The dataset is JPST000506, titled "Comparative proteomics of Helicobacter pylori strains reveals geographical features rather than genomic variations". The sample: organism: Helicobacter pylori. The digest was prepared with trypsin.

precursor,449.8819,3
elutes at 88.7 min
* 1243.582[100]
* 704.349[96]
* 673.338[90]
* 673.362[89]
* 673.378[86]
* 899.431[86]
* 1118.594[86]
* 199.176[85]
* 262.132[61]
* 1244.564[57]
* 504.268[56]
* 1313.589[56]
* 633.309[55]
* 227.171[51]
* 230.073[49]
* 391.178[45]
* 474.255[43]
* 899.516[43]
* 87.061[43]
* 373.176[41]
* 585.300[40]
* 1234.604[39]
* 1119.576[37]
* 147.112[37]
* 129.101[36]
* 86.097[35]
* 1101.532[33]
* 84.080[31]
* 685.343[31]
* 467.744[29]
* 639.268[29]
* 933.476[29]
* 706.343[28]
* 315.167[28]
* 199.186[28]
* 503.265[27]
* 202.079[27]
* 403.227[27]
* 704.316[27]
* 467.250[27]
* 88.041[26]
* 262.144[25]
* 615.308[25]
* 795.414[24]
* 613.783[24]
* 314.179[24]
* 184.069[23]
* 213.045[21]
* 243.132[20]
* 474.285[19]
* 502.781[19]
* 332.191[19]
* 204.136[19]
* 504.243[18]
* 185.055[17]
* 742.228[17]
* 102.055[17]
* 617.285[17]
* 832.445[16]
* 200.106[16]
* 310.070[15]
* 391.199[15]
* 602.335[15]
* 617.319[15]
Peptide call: NDNATKAELEDK, 0.99
Precursor mass error: -5.6 ppm
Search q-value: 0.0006
Source protein: Chaperone protein DnaK (dnaK, P55994)
Protein positions: 572-583
Taxon: Helicobacter pylori
Measured neutral mass: 1346.624 Da
Order not shown by the fragments: N1-D2, N3-A4
Annotated peaks:
147.112 → y1
262.144 → y2
391.178 → y3
504.268 → y4
633.309 → y5
704.349 → y6
832.445 → y7
933.476 → y8
467.250 → y8^2
230.073 → b2
129.101 → y1-18
373.176 → y3-18
615.308 → y5-18
1101.532 → y10-17
202.079 → a2
84.080 → imm. K-17
86.097 → imm. L/I
102.055 → imm. E